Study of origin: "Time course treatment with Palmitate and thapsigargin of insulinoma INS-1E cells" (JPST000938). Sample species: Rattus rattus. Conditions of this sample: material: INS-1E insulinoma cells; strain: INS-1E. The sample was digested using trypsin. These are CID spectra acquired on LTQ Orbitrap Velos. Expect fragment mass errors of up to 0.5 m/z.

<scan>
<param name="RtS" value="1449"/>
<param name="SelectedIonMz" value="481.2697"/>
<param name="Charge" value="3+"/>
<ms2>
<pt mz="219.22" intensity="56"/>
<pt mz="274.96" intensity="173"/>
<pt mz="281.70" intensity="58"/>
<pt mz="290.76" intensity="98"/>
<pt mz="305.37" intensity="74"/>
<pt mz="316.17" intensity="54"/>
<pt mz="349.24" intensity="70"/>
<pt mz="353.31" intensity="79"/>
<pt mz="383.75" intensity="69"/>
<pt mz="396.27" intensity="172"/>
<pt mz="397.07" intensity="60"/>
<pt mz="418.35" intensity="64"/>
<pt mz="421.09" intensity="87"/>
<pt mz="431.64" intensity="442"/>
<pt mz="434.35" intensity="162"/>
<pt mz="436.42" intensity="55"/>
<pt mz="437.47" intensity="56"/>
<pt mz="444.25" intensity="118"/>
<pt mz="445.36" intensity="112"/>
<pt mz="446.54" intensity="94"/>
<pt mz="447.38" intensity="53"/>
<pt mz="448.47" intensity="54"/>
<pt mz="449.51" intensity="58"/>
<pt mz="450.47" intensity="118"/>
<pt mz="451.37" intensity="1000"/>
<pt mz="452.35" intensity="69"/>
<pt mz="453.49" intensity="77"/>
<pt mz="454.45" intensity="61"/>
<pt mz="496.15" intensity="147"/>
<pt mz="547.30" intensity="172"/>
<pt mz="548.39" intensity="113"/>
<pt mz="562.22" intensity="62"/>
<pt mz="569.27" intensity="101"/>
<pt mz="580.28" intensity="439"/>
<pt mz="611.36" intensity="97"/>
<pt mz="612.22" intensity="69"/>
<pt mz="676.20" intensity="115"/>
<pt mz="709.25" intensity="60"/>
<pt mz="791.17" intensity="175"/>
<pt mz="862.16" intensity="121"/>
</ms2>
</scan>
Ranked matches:
1. [+304.2054]-EIEDAEK[+304.2054], 50%
2. [+304.2054]-ELEDAEK[+304.2054], 50%
Leucine and isoleucine cannot be told apart here.
Neutral mass: 1440.787 Da
Ions assigned, assuming the first: y2++ 290.76; y4++ 383.75; b4++ 396.27; b5++ 431.64; b1 or y1-NH3 434.35; y5++ 448.47; y1 451.37; y1 iso1 452.35; b2 547.30; y2-H2O 562.22; y2 580.28; b3 676.20; b4 791.17; b5 862.16